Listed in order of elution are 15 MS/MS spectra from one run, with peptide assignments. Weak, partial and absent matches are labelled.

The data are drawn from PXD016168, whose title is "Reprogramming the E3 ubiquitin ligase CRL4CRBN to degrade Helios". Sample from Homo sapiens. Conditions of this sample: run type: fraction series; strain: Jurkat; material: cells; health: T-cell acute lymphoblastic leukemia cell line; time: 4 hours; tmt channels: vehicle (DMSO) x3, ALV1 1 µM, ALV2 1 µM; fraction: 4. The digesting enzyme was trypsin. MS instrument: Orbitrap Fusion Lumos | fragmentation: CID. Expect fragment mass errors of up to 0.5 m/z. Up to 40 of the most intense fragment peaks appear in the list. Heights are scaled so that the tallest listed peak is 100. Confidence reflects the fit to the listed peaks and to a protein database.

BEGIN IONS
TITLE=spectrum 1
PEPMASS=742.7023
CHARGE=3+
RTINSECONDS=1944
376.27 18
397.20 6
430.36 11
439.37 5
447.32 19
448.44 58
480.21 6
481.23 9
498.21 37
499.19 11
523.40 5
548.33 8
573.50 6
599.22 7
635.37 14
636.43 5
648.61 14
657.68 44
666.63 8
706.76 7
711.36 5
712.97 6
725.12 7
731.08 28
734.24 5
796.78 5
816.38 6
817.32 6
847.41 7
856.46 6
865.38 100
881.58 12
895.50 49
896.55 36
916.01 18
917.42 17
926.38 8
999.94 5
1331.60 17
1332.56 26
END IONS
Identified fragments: y1 +K[+229.1629] (376.27) | y2 +A (447.32) | y3 +T (548.33) | y4 +S (635.37) | y6 +PY (895.50) | y6²⁺ (448.44) | y14²⁺ (816.38) | y15²⁺ +P (865.38) | b4 (397.20) | b5 +T (498.21) | b12²⁺ (573.50) | b14 +SV (1331.60) | b14²⁺ (666.63) | b19²⁺ (926.38) | y2-NH3 (430.36) | b5-H2O (480.21) | b5-NH3 (481.23) | b18-H2O²⁺ (881.58) | b5 M+1 (499.19) | y4 M+1 (636.43) | y6 M+1 (896.55)
Candidate sequences:
  NNPATPSTAM[+15.9949]GSSVPYSTAK[+229.1629] 90%
Bond coverage: 9 of 19
Source protein: Nuclear pore complex protein Nup214 (NUP214, P35658)

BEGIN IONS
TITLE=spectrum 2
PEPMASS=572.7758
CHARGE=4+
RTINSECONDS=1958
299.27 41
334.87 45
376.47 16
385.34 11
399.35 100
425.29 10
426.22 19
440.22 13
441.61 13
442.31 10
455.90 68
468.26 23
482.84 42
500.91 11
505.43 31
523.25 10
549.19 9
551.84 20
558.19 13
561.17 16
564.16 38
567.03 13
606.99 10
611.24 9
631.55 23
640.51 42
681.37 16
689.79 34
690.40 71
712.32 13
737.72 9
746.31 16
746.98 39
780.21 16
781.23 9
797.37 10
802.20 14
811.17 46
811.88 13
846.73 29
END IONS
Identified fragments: y4 (611.24) | y5 +T (712.32) | y6²⁺ +H (425.29) | y7²⁺ +N[+0.9840] (482.84) | y10²⁺ +EGE (640.51) | y11²⁺ +V (689.79) | y12²⁺ +I (746.31) | y13²⁺ +E (811.17) | y14²⁺ +A (846.73) | b2 +[+229.1629]-TH (468.26) | b3²⁺ +E (299.27) | b4²⁺ +A (334.87) | b5 +E (797.37) | b5²⁺ (399.35) | b6²⁺ +I (455.90) | b7²⁺ +V (505.43) | a2 (440.22)
Candidate sequences:
  [+229.1629]-THEAEIVEGEN[+0.9840]HTYC[+57.0215]IR 90%
Bond coverage: 10 of 16
Source protein: Filamin-A (FLNA, P21333)

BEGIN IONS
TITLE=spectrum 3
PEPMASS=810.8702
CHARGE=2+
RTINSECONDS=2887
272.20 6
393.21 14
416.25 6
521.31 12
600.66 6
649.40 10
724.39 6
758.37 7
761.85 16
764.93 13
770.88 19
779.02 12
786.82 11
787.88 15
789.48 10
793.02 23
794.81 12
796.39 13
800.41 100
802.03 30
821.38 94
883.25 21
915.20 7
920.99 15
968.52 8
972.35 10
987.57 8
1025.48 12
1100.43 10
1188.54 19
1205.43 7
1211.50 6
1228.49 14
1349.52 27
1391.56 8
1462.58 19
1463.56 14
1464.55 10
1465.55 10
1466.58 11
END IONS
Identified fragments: -
Candidate sequences: none found

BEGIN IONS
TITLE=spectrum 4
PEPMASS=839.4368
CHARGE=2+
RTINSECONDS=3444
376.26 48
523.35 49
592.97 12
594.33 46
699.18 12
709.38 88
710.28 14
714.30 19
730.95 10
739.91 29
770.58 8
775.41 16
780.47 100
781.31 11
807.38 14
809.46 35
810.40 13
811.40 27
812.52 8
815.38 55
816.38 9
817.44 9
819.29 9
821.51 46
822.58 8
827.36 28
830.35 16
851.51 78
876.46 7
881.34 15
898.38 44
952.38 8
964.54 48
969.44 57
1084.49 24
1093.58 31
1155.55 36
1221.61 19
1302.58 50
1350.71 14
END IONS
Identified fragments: y1 +K[+229.1629] (376.26) | y2 +F (523.35) | y3 +A (594.33) | y4 +D (709.38) | y5 +A (780.47) | y6 +A (851.51) | y7 +L (964.54) | y8 +E (1093.58) | y9 +Q (1221.61) | y10 +E (1350.71) | y11²⁺ +Q (739.91) | b6 (714.30) | b7 +L (827.36) | b8 +A (898.38) | b9 +A (969.44) | b10 +D (1084.49) | b11 +A (1155.55) | b12 +F (1302.58) | y11-H2O²⁺ (730.95) | b7-H2O (809.46) | b8-NH3 (881.34) | b9-NH3 (952.38) | precursor-H2O²⁺ (830.35) | y4 M+1 (710.28) | y5 M+1 (781.31) | b7-H2O M+1 (810.40)
Candidate sequences:
  AQQEQELAADAFK[+229.1629] 99%
Bond coverage: 11 of 12
Source protein: Glucosidase 2 subunit beta (PRKCSH, P14314)

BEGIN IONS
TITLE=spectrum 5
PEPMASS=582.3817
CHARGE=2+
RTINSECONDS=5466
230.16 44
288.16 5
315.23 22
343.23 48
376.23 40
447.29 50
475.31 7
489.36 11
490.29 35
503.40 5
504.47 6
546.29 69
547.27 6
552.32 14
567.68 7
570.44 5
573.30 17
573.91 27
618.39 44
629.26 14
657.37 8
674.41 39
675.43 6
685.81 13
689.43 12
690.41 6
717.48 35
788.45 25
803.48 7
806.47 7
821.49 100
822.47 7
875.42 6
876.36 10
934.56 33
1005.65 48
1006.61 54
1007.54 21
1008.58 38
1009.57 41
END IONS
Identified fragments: y1 +K[+229.1629] (376.23) | y2 +I (489.36) | y3 +G (546.29) | y5 +GA (674.41) | y6 +F (821.49) | b1 +[+229.1629]-L (343.23) | b2 +F (490.29) | b3 +G (547.27) | b4 +A (618.39) | b6 +GI (788.45) | y6-H2O (803.48) | a1 (315.23) | precursor-H2O²⁺ (573.30) | y6 M+1 (822.47)
Candidate sequences:
  [+229.1629]-LFGAGIK[+229.1629] 40%
  [+229.1629]-FLGAGIK[+229.1629] 35%
  other 25%

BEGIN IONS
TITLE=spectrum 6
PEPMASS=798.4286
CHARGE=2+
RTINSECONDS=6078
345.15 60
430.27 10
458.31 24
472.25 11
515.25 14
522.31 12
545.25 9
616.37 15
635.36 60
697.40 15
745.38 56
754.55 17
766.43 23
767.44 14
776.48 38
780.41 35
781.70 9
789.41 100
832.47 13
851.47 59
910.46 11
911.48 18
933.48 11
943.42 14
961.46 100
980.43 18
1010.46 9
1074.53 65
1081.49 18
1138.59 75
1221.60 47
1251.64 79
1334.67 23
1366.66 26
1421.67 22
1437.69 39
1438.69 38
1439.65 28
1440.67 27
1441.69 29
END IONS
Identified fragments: y4 (522.31) | y5 +I (635.36) | y7 +SQ[+0.9840] (851.47) | y8 +E (980.43) | y9 +T (1081.49) | y10 +G (1138.59) | y11 +L (1251.64) | b1 +[+229.1629]-D (345.15) | b2 +L (458.31) | b3 +G (515.25) | b4 +T (616.37) | b5 +E (745.38) | b6 +S (832.47) | b7 +Q[+0.9840] (961.46) | b8 +I (1074.53) | b9 +F (1221.60) | b10 +I (1334.67) | b11 +S (1421.67) | b7-H2O (943.42) | a2 (430.27) | a7 (933.48) | precursor-H2O²⁺ (789.41)
Candidate sequences:
  [+229.1629]-DLGTESQ[+0.9840]IFISR 99%
Bond coverage: 11 of 11
Source protein: Rab GDP dissociation inhibitor beta (GDI2, P50395)

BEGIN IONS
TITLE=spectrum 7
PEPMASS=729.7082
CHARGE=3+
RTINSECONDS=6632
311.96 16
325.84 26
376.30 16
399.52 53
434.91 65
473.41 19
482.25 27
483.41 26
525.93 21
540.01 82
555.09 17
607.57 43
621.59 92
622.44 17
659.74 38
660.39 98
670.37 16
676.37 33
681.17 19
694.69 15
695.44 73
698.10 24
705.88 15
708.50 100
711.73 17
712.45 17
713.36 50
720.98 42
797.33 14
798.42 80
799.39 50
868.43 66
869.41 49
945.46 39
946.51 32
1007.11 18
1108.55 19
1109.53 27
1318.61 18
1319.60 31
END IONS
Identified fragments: y2 +HR (311.96) | y6 (798.42) | y7 +F (945.46) | y7²⁺ (473.41) | y8 +Y (1108.55) | y8²⁺ (555.09) | y10 +PL (1318.61) | y10²⁺ (659.74) | b2 +[+229.1629]-DH (482.25) | b4²⁺ +PA (325.84) | b5 +F (797.33) | b6 +A (868.43) | b6²⁺ (434.91) | b8²⁺ +PL (540.01) | b9²⁺ +Y (621.59) | b5²⁺ or y6²⁺ (399.52) | y6 M+1 (799.39)
Candidate sequences:
  [+229.1629]-DHPAFAPLYFPM[+15.9949]ELHR at M+1 99%
Bond coverage: 8 of 15
Source protein: Heme oxygenase 2 (HMOX2, P30519)

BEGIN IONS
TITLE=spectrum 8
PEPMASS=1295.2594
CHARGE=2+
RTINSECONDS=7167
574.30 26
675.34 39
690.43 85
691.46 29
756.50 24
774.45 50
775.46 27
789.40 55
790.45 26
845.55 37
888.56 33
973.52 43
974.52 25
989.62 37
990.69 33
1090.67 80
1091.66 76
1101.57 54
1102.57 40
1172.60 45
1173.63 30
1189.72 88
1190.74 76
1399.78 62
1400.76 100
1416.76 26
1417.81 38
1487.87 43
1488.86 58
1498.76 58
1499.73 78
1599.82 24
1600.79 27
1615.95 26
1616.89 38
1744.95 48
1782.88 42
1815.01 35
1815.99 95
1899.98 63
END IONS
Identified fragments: y5 (690.43) | y6 +V (789.40) | y7 +V (888.56) | y8 +T (989.62) | y9 +T (1090.67) | y10 +V (1189.72) | y12 +QV (1416.76) | y13 +A (1487.87) | y14 +Q (1615.95) | y16 +AQ (1815.01) | b4 (574.30) | b5 +T (675.34) | b6 +V (774.45) | b7 +A (845.55) | b8 +Q (973.52) | b9 +Q (1101.57) | b10 +A (1172.60) | b12 +QV (1399.78) | b13 +V (1498.76) | b14 +T (1599.82) | b6-H2O (756.50) | y5 M+1 (691.46) | b6 M+1 (775.46) | y6 M+1 (790.45) | b8 M+1 (974.52) | b9 M+1 (1102.57) | b10 M+1 (1173.63) | y10 M+1 (1190.74) | b14 M+1 (1600.79)
Candidate sequences:
  [+229.1629]-SGTVTVAQQAQVVTTVVGGVTK[+229.1629] at M+1 90%
Bond coverage: 13 of 21
Source protein: Host cell factor 1 (HCFC1, P51610)

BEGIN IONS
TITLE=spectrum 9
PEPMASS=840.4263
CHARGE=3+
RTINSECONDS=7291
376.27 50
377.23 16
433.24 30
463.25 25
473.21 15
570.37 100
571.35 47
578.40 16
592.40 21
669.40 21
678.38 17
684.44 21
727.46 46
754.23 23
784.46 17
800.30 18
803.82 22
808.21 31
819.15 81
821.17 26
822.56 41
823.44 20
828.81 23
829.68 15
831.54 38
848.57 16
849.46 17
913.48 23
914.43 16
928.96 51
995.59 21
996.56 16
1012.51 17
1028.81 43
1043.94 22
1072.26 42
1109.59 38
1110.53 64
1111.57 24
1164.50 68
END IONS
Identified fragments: y1 +K[+229.1629] (376.27) | y2 +G (433.24) | y3 +H (570.37) | y5 +TL (784.46) | y6 +E (913.48) | y7 +V (1012.51) | y10²⁺ +PFV (678.38) | y12²⁺ +C[+57.0215]Q (822.56) | b7 (1164.50) | b10²⁺ +PFV (754.23) | b11²⁺ +V (803.82) | b15²⁺ (1043.94) | b16²⁺ +G (1072.26) | y7-NH3 (995.59) | y10-H2O²⁺ (669.40) | y1 M+1 (377.23) | y3 M+1 (571.35) | y6 M+1 (914.43) | y7-NH3 M+1 (996.56)
Candidate sequences:
  [+229.1629]-C[+57.0215]ELEN[+0.9840]C[+57.0215]QPFVVETLHGK[+229.1629] 85%
  [+229.1629]-C[+57.0215]ELENC[+57.0215]Q[+0.9840]PFVVETLHGK[+229.1629] 10%
Bond coverage: 8 of 16
Source protein: Amidophosphoribosyltransferase (PPAT, Q06203)

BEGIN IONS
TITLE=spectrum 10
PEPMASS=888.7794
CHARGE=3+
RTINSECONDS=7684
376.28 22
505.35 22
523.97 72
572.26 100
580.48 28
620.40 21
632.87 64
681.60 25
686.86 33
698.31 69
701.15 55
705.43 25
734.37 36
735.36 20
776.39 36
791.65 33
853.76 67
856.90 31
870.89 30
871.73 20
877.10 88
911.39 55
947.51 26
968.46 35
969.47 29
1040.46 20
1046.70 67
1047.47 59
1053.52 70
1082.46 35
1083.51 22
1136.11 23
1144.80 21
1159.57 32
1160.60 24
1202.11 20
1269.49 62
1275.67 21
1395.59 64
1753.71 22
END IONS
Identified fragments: y1 +K[+229.1629] (376.28) | y3 +DE (620.40) | y4 +N (734.37) | y6 +SF (968.46) | y7 +N (1082.46) | b5 (705.43) | b6 +A (776.39) | b8 +GN (947.51) | b9²⁺ +V (523.97) | b10 +L (1159.57) | b10²⁺ (580.48) | b12²⁺ +DS (681.60) | b14²⁺ +GY (791.65) | b20²⁺ (1144.80) | y2 or b3 (505.35) | y4 M+1 (735.36) | y7 M+1 (1083.51) | b10 M+1 (1160.60)
Candidate sequences:
  [+229.1629]-STSSLAGNVLDSGYNSFNDEK[+229.1629] at M+1 98%
Bond coverage: 11 of 20
Source protein: Fanconi anemia group M protein (FANCM, Q8IYD8)

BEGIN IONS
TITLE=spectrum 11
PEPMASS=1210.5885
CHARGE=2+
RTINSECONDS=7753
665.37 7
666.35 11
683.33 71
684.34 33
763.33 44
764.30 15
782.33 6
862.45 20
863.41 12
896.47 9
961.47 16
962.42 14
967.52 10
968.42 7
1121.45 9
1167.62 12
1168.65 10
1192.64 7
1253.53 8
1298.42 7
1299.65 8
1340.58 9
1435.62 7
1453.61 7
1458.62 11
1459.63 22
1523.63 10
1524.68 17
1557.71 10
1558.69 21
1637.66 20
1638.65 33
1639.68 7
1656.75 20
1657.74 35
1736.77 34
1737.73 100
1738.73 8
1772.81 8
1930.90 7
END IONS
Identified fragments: y6 (683.33) | y7 +V (782.33) | y8 +N (896.47) | y9 +A (967.52) | y11 +SL (1167.62) | y13 +C[+57.0215]M (1458.62) | y14 +V (1557.71) | y15 +V (1656.75) | b5 (763.33) | b6 +V (862.45) | b7 +V (961.47) | b8 +C[+57.0215] (1121.45) | b12 (1523.63) | b13 +N (1637.66) | b14 +V (1736.77) | b16 +PP (1930.90) | y6-H2O (665.37) | y6-NH3 (666.35) | b11-NH3 (1435.62) | y6 M+1 (684.34) | b5 M+1 (764.30) | b6 M+1 (863.41) | y9 M+1 (968.42) | y11 M+1 (1168.65)
Candidate sequences:
  [+229.1629]-EMSADVVC[+57.0215]MSLANVPPGEQR at M+1 98%
Bond coverage: 10 of 19
Source protein: Splicing factor 3B subunit 3 (SF3B3, Q15393)

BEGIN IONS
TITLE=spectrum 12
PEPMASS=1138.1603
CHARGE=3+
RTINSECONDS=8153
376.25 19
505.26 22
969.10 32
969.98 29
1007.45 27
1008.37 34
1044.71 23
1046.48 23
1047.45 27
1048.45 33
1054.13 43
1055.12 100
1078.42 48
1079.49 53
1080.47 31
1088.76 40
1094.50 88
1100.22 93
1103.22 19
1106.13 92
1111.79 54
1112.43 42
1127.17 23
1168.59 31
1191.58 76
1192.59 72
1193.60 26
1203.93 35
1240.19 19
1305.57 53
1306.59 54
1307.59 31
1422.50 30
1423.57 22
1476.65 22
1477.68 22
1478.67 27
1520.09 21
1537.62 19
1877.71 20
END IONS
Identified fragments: y1 +K[+229.1629] (376.25) | y2 +E (505.26) | y9 (1422.50) | y14²⁺ (969.10) | y16²⁺ +GN (1054.13) | y17²⁺ +N (1111.79) | y19²⁺ +AL (1203.93) | b7 (1007.45) | b8 +A (1078.42) | b9 +L (1191.58) | b10 +N (1305.57) | b12 +GN (1476.65) | y7-H3PO4 (1047.45) | b10 M+1 (1306.59) | y9 M+1 (1423.57) | b12 M+1 (1477.68)
Candidate sequences:
  [+229.1629]-VEMMSEAALNGNGDDLNNYDS[+79.9663]DDQEK[+229.1629] 80%
  other 20%

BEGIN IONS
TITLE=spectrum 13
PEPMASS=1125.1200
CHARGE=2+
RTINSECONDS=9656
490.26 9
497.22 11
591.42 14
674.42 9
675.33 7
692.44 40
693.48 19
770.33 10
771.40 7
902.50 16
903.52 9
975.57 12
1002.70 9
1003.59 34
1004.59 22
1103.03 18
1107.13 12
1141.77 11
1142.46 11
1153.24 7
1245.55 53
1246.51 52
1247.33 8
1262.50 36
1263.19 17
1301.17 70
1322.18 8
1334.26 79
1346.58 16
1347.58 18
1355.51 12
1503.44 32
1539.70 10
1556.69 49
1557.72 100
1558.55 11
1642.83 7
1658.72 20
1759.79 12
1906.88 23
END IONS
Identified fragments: y5 (770.33) | y9 (1245.55) | y10 +T (1346.58) | y12 +PL (1556.69) | b2 +[+229.1629]-IF (490.26) | b3 +T (591.42) | b4 +T (692.44) | b6 +PL (902.50) | b7 +T (1003.59) | y12-NH3 (1539.70) | b4-H2O (674.42) | a7 (975.57) | b4 M+1 (693.48) | b6 M+1 (903.52) | b7 M+1 (1004.59) | y9 M+1 (1246.51)
Candidate sequences:
  [+229.1629]-IFTTPLTPSQYYSGSK[+229.1629] at M+1 90%
Bond coverage: 6 of 15
Source protein: Centromere protein F (CENPF, P49454)

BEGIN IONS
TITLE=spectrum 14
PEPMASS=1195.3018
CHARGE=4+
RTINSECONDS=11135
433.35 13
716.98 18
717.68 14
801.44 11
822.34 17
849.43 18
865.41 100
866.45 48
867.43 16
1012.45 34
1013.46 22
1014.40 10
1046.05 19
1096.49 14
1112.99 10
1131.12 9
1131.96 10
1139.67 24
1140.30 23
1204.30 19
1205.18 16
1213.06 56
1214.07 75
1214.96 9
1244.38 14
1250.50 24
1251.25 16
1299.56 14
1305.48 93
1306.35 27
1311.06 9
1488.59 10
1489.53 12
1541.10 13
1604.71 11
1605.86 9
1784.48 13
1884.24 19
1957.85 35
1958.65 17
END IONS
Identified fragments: y6 (865.41) | y6²⁺ (433.35) | y7 +F (1012.45) | y20²⁺ (1250.50) | y25²⁺ (1488.59) | b10²⁺ (717.68) | b12²⁺ +PI (822.34) | b16²⁺ (1046.05) | b17²⁺ +T (1096.49) | b18²⁺ +S (1140.30) | b21²⁺ +FPS (1305.48) | b25²⁺ (1541.10) | b26²⁺ +Q (1604.71) | b31²⁺ (1884.24) | b32²⁺ +F (1957.85) | y6 M+1 (866.45) | y7 M+1 (1013.46)
Candidate sequences:
  [+229.1629]-SVDN[+0.9840]TMHC[+57.0215]EEPIC[+57.0215]GTETSFPSPMEIQQTESLFPSTGM[+15.9949]K[+229.1629] 65%
  other 35%

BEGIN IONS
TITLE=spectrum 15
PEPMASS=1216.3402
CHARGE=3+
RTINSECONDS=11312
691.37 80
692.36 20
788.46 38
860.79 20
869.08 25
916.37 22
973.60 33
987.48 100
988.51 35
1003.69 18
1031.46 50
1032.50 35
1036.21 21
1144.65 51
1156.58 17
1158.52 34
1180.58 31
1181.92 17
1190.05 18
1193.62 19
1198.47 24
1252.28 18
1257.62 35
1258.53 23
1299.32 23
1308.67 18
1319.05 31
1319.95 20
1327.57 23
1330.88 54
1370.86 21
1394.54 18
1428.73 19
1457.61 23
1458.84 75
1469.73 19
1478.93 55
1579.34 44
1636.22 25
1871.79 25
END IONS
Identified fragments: y6 (916.37) | y7 +D (1031.46) | y8 +L (1144.65) | y9 +L (1257.62) | y10 +I (1370.86) | y19²⁺ (1190.05) | y22²⁺ +PGQ (1330.88) | y23²⁺ +Q (1394.54) | y25²⁺ +PA (1478.93) | b4 (691.37) | b7 +PAQ (987.48) | b12 (1457.61) | b21²⁺ (1252.28) | b22²⁺ +L (1308.67) | b25²⁺ +DQG (1458.84) | b27²⁺ +QL (1579.34) | y25-H2O²⁺ (1469.73) | y5 or b5 (788.46) | b28²⁺ or y28²⁺ (1636.22) | b4 M+1 (692.36) | b7 M+1 (988.51) | y7 M+1 (1032.50) | y9 M+1 (1258.53)
Candidate sequences:
  [+229.1629]-FQSVPAQPGQTSPLLQ[+0.9840]YFGILLDQGQLNK[+229.1629] 40%
  [+229.1629]-FQSVPAQPGQTSPLLQYFGILLDQGQLNK[+229.1629] at M+1 15%
  [+229.1629]-FQSVPAQPGQ[+0.9840]TSPLLQYFGILLDQGQLNK[+229.1629] 10%
  other 35%